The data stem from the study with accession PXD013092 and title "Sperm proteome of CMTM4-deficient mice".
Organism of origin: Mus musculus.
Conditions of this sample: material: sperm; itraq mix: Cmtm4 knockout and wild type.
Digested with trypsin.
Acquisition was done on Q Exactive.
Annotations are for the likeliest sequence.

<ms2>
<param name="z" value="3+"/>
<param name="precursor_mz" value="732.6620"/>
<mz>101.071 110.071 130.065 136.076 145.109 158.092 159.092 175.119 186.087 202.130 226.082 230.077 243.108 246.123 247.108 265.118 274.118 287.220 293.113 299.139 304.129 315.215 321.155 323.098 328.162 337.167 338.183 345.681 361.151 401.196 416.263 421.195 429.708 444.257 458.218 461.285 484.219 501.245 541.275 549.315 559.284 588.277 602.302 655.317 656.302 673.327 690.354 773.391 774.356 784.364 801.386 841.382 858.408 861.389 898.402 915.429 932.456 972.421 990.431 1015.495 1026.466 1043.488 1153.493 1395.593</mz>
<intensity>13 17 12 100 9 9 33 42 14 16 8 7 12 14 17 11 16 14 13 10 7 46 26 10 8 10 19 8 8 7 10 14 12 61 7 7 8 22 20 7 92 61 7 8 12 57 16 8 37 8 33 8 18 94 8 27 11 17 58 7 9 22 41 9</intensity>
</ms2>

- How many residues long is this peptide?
  Residue count: 17.

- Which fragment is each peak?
  y1 +R 175.119; y2 +Y 338.183; y3 +Y 501.245; y4 +S 588.277; y5 +W 774.356; y6 +S 861.389; y7 +E 990.431; y8 +Y 1153.493; y11 +GGQ 1395.593; b1 +[iTRAQ4plex]-G 202.130; b2 +L 315.215; b3 +E 444.257; b4 +D 559.284; b5 +N 673.327; b6 +Q 801.386; b7 +G 858.408; b8 +G 915.429; b9 +Q 1043.488; y1-NH3 158.092; y2-NH3 321.155; y3-NH3 484.219; y7-H2O 972.421; b4-H2O 541.275; b5-H2O 655.317; b5-NH3 656.302; b6-NH3 784.364; b7-NH3 841.382; b8-NH3 898.402; b9-NH3 1026.466; a2 287.220; a3 416.263; a6 773.391; a9 1015.495; internal QG 186.087; internal DN 230.077; internal NQ 243.108; internal SW-CO 246.123; internal YE-CO 265.118; internal SW 274.118; internal YE 293.113; internal SWS 361.151; Imm-Q 101.071; Imm-Y 136.076; Imm-W 159.092; cleaved tag 145.109

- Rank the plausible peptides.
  {"[iTRAQ4plex]-GLEDNQGGQYESWSYYR": "99%"}

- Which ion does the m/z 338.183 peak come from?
  The signal at m/z 338.183 corresponds to y2, namely the last 2 residues (YR), charge 1+.

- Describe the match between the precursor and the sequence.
  Referenced to the computed m/z of 732.6632, the error is -1.6 ppm.

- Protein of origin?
  DnaJ homolog subfamily C member 10 (Dnajc10, Q9DC23), residues 103 to 119.

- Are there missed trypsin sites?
  No.